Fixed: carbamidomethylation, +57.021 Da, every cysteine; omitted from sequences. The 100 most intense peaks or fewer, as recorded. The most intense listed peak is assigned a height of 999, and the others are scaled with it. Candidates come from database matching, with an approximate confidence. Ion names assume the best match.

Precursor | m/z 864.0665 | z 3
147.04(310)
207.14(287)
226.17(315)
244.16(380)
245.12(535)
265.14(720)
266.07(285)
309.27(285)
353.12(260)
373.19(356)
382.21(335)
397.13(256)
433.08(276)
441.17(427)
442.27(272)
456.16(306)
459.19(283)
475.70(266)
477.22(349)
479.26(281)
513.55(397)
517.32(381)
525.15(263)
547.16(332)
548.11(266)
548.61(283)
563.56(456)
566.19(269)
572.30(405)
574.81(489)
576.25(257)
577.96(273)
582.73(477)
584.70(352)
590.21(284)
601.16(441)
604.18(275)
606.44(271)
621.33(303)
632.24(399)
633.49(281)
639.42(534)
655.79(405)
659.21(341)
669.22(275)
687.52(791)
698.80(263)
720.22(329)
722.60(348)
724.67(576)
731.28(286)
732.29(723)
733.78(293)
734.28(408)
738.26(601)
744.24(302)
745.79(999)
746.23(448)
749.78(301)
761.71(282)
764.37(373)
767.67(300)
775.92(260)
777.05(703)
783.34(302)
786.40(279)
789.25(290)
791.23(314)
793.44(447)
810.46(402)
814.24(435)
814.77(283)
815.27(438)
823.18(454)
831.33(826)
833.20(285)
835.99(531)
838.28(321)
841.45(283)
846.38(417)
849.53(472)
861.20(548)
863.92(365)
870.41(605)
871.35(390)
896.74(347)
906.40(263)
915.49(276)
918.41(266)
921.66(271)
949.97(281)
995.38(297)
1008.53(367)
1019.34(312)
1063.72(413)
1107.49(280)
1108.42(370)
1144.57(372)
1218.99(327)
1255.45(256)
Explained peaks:
147.04  y1+ +K
244.16  y2+ +P
459.19  y4+ +NT
572.30  y5+ +I
831.33  y7+ +CV
1107.49  y9+ +FE
870.41  y14++
669.22  b11++
226.17  y2-H2O+
833.20  b7-H2O+
265.14  a2+
Putative peptide: EYPM(ox)QSVHNPHFFECVINTPK - 0.90
Modifications: oxidation on M4
Precursor mass error: -0.2 ppm
Bonds covered: 8 of 20
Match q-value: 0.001
From protein: 1,4-alpha-glucan branching enzyme GlgB (glgB, Q114I1)
Location: 58-78

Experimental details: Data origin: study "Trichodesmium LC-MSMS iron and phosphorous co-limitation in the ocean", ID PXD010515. Source species: Trichodesmium erythraeum IMS101. Experimental condition: strain: IMS101. Proteins were cut into peptides with trypsin. Spectra from Orbitrap Fusion. Fragment tolerance: 0.5 m/z.